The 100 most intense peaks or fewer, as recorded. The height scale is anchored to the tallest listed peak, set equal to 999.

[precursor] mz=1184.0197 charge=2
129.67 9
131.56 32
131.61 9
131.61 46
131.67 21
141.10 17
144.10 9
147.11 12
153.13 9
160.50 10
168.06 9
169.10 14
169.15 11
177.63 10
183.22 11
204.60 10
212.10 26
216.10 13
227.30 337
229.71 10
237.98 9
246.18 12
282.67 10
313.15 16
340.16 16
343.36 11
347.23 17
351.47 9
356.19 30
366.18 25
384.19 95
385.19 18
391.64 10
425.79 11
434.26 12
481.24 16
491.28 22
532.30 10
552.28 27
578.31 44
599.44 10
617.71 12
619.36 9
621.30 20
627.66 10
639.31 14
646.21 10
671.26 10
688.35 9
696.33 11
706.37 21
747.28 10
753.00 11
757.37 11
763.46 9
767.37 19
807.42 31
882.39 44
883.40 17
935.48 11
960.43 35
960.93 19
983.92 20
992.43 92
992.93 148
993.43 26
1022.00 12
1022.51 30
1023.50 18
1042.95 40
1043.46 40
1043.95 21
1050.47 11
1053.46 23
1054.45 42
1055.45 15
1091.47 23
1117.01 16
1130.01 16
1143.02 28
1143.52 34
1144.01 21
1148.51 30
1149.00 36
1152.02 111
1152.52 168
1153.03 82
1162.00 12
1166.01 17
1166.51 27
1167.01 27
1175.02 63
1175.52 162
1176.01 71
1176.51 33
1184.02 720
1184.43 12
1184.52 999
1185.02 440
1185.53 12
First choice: APNTPASGAN[Deamidated]GDGSM[Oxidation]SQTQSGSTVK, confident
Mods: deamidation on N10 and oxidation on M15
Formula: C92H151N29O42S
Calculated mass: 2366.0292 Da
Backbone bonds with an ion: 21 of 24
Taxon: Achromobacter lyticus
Residues the ladder does not order: G11-D12, G13-M15
Ion assignments: p^2+i = 1184.52, p^2 = 1184.02, p^2+2i = 1185.02, p-CH4SO^2+i = 1152.52, p-NH3^2 = 1175.52, y21^2+i = 992.93, p-CH4SO^2 = 1152.02, b4 = 384.19, y21^2 = 992.43, p-CH4SO^2+2i = 1153.03, p-NH3^2+i = 1176.01, p-H2O^2 = 1175.02, y6 = 578.31, b10 = 882.39, b12 = 1054.45, y22^2+i = 1043.46, y22^2 = 1042.95, y24^2+i = 1149.00, y21-CH4SO^2 = 960.43, p-NH3^2+2i = 1176.51, y8 = 807.42, a4 = 356.19, y24^2 = 1148.51, y10 = 1022.51, b6 = 552.28, int PN = 212.10, y21^2+2i = 993.43, b4-H2O = 366.18, y23-NH3^2 = 1091.47, y5 = 491.28, y7 = 706.37, y22^2+2i = 1043.95, b7-H2O = 621.30, y21-NH3^2 = 983.92, b9 = 767.37, y21-CH4SO^2+i = 960.93, y10+i = 1023.50, b4+i = 385.19, b10+i = 883.40, a2 = 141.10, y3 = 347.23, b5 = 481.24, int PNT = 313.15, b12+i = 1055.45, b7 = 639.31, b2 = 169.10, int NT = 216.10, y4 = 434.26, y2 = 246.18, y1 = 147.11, p^2+3i = 1185.53, b8 = 696.33, y9 = 935.48

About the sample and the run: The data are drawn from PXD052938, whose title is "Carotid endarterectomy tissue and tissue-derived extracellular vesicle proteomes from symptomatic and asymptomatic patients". Taxonomy: Homo sapiens. Digestion of the proteins employed trypsin. Peptides were fragmented with HCD and the spectra were recorded on Orbitrap Exploris 480.